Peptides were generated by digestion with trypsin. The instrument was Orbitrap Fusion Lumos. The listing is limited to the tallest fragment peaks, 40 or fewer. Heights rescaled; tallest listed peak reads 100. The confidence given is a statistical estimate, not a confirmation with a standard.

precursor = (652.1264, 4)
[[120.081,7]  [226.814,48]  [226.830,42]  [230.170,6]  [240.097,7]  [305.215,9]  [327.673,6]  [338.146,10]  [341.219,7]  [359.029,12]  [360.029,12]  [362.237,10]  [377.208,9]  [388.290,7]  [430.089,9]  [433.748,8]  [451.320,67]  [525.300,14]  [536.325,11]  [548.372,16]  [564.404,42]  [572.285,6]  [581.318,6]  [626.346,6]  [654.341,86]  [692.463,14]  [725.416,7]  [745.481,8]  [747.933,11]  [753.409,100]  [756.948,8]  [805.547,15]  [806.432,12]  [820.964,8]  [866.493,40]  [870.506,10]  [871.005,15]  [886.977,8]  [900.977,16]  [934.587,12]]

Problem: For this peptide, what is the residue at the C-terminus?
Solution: Lysine [K].

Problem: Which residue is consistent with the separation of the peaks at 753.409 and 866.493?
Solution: Subtraction gives 113.084, which matches the residue mass of leucine or isoleucine (L/I) (113.084).

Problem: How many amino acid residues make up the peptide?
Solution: The peptide has 17 residues.

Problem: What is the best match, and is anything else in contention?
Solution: [+304.2071]-GYEVIVEQQIAHELQLK[+304.2071] 0.99

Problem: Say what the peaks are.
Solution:
b4	753.409
b3	654.341
y1	451.320
y2	564.404
b5	866.493
b13^2	900.977
y4	805.547
y12^2 M+1	871.005
b2	525.300
y3	692.463
y5	934.587
y10-NH3^2	747.933
y6^2	536.325
AHE internal	338.146
y12^2	870.506
b1	362.237
whole tag	305.215
y11^2	820.964
a4	725.416
a3	626.346

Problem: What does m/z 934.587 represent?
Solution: Peak m/z 934.587 -> y5: the last 5 residues (ELQLK), charge 1+.

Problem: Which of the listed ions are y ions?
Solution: y1, y2, y3, y4, y5, y6, y11 and y12.

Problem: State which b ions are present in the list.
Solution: b1, b2, b3, b4, b5 and b13.